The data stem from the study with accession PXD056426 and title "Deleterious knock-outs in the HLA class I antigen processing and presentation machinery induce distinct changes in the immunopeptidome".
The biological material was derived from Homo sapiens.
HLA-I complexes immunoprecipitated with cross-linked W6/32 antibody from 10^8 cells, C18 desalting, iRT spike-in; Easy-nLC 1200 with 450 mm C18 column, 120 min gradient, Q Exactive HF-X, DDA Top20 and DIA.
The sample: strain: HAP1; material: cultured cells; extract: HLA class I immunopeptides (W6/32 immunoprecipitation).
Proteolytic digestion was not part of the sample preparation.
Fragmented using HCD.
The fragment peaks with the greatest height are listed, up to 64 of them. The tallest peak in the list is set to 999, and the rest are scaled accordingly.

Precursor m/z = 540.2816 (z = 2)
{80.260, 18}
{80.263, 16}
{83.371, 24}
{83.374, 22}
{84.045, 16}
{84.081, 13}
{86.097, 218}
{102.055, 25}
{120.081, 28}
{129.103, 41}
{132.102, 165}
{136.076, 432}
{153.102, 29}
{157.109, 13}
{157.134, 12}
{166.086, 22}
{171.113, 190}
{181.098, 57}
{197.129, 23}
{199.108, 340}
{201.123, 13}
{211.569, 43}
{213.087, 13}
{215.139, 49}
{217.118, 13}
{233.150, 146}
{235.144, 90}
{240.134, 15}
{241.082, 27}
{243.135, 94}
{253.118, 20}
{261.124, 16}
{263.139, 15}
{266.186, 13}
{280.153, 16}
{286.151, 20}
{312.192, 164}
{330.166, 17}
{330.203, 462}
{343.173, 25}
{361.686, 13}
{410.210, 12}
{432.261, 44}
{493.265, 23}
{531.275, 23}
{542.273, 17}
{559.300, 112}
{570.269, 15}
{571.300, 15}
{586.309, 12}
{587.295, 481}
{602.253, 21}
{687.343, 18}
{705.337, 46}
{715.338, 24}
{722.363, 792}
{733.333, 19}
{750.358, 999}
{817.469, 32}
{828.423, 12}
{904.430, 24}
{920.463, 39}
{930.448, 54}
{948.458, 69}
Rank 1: REGPFYPTL, firm, 99%
Modified residues: none
Formula: C51H74N12O14
Calculated mass: 1078.5447 Da
Cleavages seen: 6 of 8
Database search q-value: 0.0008
Neutral mass: 1078.549 Da
Residues the ladder does not order: R1-E2, P4-F5
What each peak is: 84.045 imm. E-18, 86.097 imm. L/I, 102.055 imm. E, 120.081 imm. F, 132.102 y1, 136.076 imm. Y, 171.113 internal PT-28, 181.098 internal PT-18, 199.108 internal PT, 215.139 y2-18, 233.150 y2, 261.124 internal YP, 286.151 b2, 312.192 y3-18, 330.203 y3, 343.173 b3, 493.265 y4, 531.275 p-18^2+, 559.300 a5, 570.269 b5-17, 587.295 b5, 722.363 a6, 733.333 b6-17, 750.358 b6, 920.463 a8, 930.448 b8-18, 948.458 b8